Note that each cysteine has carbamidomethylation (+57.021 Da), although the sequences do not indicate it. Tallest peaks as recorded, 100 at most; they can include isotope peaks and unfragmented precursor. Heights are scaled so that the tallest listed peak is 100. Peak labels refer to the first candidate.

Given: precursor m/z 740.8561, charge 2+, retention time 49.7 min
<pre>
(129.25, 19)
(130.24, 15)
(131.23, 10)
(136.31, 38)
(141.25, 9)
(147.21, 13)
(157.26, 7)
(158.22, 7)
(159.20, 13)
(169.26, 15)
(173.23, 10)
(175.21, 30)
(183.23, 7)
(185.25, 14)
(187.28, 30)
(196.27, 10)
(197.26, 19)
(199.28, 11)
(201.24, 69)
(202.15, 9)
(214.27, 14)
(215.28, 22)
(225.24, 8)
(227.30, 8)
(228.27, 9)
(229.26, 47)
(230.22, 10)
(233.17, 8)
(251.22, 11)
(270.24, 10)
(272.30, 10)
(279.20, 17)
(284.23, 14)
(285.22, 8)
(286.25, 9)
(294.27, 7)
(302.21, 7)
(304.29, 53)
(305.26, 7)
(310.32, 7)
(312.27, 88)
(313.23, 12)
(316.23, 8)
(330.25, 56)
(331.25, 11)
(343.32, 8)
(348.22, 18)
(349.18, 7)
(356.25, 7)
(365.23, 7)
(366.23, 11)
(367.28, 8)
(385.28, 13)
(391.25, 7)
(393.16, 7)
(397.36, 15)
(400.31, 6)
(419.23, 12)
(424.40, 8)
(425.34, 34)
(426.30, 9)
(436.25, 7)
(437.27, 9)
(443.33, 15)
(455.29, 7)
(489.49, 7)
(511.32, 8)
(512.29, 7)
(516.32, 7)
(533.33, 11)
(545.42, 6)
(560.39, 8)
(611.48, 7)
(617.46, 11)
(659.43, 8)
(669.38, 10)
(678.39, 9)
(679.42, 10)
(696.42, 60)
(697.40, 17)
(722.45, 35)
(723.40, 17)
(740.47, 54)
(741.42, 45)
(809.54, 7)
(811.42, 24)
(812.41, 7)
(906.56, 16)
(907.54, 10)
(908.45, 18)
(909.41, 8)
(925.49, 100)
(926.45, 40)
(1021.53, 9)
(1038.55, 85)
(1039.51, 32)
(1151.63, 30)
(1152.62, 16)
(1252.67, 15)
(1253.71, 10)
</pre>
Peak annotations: 175.21 -> y1 +R; 304.29 -> y2 +E; 419.23 -> y3 +D; 533.33 -> y4 +N; 696.42 -> y5 +Y; 811.42 -> y6 +D; 925.49 -> y7 +N; 1038.55 -> y8 +I; 1151.63 -> y9 +L; 1252.67 -> y10 +T; 229.26 -> b2 +DL; 330.25 -> b3 +T; 443.33 -> b4 +L; 157.26 -> y1-18; 286.25 -> y2-18; 516.32 -> y4-17; 678.39 -> y5-18; 908.45 -> y7-17; 1021.53 -> y8-17; 312.27 -> b3-18; 425.34 -> b4-18; 201.24 -> a2; 302.21 -> a3; 136.31 -> Y immonium; 426.30 -> b4-18+i; 697.40 -> y5+i; 812.41 -> y6+i; 909.41 -> y7-17+i; 926.45 -> y7+i; 1039.51 -> y8+i; 1152.62 -> y9+i; 1253.71 -> y10+i
Rank 1: DLTLINDYNDER (very high)
Molecular formula: C62H97N17O25; Calculated monoisotopic mass: 1479.6842 Da

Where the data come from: Source organism: Trypanosoma brucei. Recorded for this sample: strain: procyclic form 29-13; material: mitochondrial extract; extract: streptavidin pulldown of biotinylated proteins; genotype: RESC8-TurboID, RESC14 RNAi. Enzyme: trypsin. Instrument: Orbitrap Fusion Lumos; fragmentation: HCD. The fragment scans are low resolution (about ±0.5 m/z).